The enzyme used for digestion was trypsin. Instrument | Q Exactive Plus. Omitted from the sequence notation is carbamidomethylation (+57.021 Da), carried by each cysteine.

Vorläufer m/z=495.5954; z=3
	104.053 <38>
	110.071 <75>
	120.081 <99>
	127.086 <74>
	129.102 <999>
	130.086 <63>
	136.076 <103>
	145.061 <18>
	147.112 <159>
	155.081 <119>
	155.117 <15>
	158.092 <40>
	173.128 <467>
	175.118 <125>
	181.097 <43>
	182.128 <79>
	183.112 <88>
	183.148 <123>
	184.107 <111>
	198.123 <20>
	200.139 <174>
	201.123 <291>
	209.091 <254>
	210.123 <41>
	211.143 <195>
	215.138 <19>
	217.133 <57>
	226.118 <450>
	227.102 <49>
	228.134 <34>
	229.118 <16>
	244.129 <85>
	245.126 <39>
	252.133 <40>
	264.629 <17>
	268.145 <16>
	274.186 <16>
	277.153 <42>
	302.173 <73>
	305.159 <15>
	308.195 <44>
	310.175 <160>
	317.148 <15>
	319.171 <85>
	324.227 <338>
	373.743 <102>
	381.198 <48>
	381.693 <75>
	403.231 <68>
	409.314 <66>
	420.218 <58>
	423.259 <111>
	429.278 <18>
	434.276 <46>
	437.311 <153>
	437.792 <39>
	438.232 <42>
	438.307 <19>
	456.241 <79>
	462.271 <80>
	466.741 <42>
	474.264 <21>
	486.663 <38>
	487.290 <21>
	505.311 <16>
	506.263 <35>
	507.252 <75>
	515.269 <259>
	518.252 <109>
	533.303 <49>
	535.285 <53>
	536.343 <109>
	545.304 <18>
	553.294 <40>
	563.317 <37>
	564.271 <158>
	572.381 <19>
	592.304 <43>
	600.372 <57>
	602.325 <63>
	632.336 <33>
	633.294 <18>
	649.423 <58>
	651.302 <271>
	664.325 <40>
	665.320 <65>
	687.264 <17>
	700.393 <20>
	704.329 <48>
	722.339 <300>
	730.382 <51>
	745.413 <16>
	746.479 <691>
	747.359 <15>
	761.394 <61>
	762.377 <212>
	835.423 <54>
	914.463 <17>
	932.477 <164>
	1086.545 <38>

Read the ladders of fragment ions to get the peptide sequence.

The precursor m/z of 495.5954 at charge 3+ translates to a neutral mass of 1483.764 Da.

The y series goes from the C-terminus, and its starting value is water plus a proton (19.018):
y1 175.118: +156.100 = R
y3 319.171: +144.053 = a gap that may be G + S (this step gives no order)
y4 420.218: +101.047 = T
y5 507.252: +87.034 = S
y6 564.271: +57.019 = G
y7 651.302: +87.031 = S
y8 722.339: +71.037 = A
y9 835.423: +113.084 = L/I
y10 932.477: +97.054 = P
y12 1086.545: +154.068 = a gap that may be G + P (this step gives no order)
From the last y ion to the whole peptide (MH+): 398.23 = unidentified residues

Take a proton (1.007) as the start and read the b series from the N-terminus:
b2 201.123: +200.116 = a gap that may be L/I + S, or T + V (this step gives no order)
b3 302.173: +101.050 = T
b5 456.241: +154.068 = a gap that may be G + P (this step gives no order)
b6 553.294: +97.053 = P

Given the precursor mass, the b ion at 302.173 and the y ion at 1086.545 break bonds that are 97.06 apart: P
Given the precursor mass, the b ion at 456.241 and the y ion at 1086.545 break bonds that are 57.01 apart: G

That gives <200.116>TPGPPLASGST<144.053>R; these steps do not settle the rest. L is written for L/I.

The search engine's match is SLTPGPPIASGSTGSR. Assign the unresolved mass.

The gap of 200.116 is SL, calculated 200.116.
The gap of 144.053 is GS, calculated 144.053.
Calculated mass 1483.763 Da; observed 1483.764 Da.

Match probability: 0.99
Fragment matches: 175.118 (y1+); 319.171 (y3+); 420.218 (y4+); 507.252 (y5+); 564.271 (y6+); 651.302 (y7+); 722.339 (y8+); 835.423 (y9+); 932.477 (y10+); 466.741 (y10++); 515.269 (y11++); 1086.545 (y12+); 592.304 (y13++); 201.123 (b2+); 302.173 (b3+); 456.241 (b5+); 553.294 (b6+); 158.092 (y1-NH3+); 245.126 (y2-NH3+); 633.294 (y7-H2O+); 317.148 (y7-H2O++); 704.329 (y8-H2O+); 914.463 (y10-H2O+); 506.263 (y11-H2O++); 183.112 (b2-H2O+); 438.232 (b5-H2O+); 535.285 (b6-H2O+); 632.336 (b7-H2O+); 173.128 (a2+); 252.133 (internal-PGP); 308.195 (internal-PPI); 462.271 (internal-PGPPI); 533.303 (internal-PGPPIA)